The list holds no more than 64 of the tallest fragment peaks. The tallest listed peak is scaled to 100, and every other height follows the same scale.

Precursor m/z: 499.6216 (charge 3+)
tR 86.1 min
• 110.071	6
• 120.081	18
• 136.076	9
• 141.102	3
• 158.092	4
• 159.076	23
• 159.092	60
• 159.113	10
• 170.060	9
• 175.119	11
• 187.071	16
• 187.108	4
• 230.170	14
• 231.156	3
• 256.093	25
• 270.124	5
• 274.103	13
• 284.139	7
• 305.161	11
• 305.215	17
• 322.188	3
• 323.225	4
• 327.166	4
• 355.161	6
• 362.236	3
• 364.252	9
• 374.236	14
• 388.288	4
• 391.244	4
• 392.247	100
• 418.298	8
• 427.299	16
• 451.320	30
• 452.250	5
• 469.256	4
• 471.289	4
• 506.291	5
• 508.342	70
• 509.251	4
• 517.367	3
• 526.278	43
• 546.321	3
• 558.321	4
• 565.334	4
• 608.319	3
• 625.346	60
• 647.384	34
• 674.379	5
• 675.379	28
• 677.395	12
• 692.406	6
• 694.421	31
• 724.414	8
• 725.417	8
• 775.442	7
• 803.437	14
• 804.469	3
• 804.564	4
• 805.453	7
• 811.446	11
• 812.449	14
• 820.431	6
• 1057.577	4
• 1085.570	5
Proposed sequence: (tmtpro)-SPWQWGK(tmtpro)
Reliability: 0.99
Elemental formula: C59[13C]14H107N13[15N]4O16
Calculated mass: 1495.8433 Da
Precursor mass error: -0.2 ppm
Share of listed intensity explained: 49%
Cleavages seen: 5 of 6
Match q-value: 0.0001
Species: Mus musculus
Observed mass: 1495.843 Da
Stretches of unproven order: P2-W3
Fragment assignments:
159.092	imm(W)
284.139	internal PW
305.215	whole tag
364.252	a(1)
392.247	b(1)
451.320	y(1)
471.289	b(2)-18
508.342	y(2)
647.384	a(3)
675.379	b(3)
677.395	y(3)-17
694.421	y(3)
775.442	a(4)
803.437	b(4)
804.469	y(4)-18
805.453	y(4)-17

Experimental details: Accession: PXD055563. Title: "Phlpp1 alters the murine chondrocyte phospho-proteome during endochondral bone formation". The sample material stems from Mus musculus. The protein sample was treated with trypsin for digestion. These spectra were measured on Orbitrap Fusion Lumos.